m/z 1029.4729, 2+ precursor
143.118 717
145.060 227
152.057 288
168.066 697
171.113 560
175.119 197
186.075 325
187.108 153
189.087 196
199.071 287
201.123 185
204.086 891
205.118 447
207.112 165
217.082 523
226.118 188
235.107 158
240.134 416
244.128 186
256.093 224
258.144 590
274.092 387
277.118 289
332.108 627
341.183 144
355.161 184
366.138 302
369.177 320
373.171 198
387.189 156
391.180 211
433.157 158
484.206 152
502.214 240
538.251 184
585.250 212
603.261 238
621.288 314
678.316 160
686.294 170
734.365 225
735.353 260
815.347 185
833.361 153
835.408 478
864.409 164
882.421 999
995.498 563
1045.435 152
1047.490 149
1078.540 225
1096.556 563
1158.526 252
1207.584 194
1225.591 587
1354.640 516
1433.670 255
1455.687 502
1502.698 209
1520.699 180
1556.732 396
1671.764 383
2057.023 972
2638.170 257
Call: GLSEDTTEETLKESFEGSV (0.99)
Mods: none
Elemental formula: C86H136N20O38
Precursor mass error: -0.6 ppm
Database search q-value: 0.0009
From protein: Nucleolin (Ncl, P09405)
Protein positions: 575-593
Stretches of unproven order: G1-L2, K12-E13, E16-G17, S18-V19
Assignments: 882.421 = y8, 143.118 = a2, 332.108 = internal-SED, 258.144 = b3, 1225.591 = y11, 995.498 = y9, 1096.556 = y10, 171.113 = b2, 217.082 = internal-SE, 1354.640 = y12, 1455.687 = y13, 205.118 = y2, 240.134 = b3-H2O, 1556.732 = y14, 1671.764 = y15, 369.177 = b4-H2O, 277.118 = internal-FE, 199.071 = internal-SE-H2O, 1433.670 = b13, 1158.526 = b11-H2O, 502.214 = b5, 603.261 = b6, 145.060 = internal-GS, 1078.540 = y10-H2O, 585.250 = b6-H2O, 391.180 = y4, 1502.698 = b14-H2O, 373.171 = y4-H2O, 189.087 = internal-SE-CO, 1207.584 = y11-H2O, 244.128 = y3-H2O, 201.123 = internal-LS, 815.347 = b8-H2O, 538.251 = y5, 1520.699 = b14, 686.294 = b7-H2O, 207.112 = internal-SF-CO, 864.409 = y8-H2O, 433.157 = internal-SEDT, 235.107 = internal-SF, 387.189 = b4, 187.108 = y2-H2O, 833.361 = b8, 1045.435 = b10-H2O, 484.206 = b5-H2O

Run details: The sample comes from Mus musculus. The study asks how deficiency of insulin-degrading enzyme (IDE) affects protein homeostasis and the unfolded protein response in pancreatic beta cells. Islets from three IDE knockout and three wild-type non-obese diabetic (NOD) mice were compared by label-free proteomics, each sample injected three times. Sample conditions: strain: NOD; material: pancreatic islets. Protease used: trypsin. Acquisition was done on timsTOF. Peaks come from MaxQuant's processed lists, in which most multiply charged fragments are given as 1+.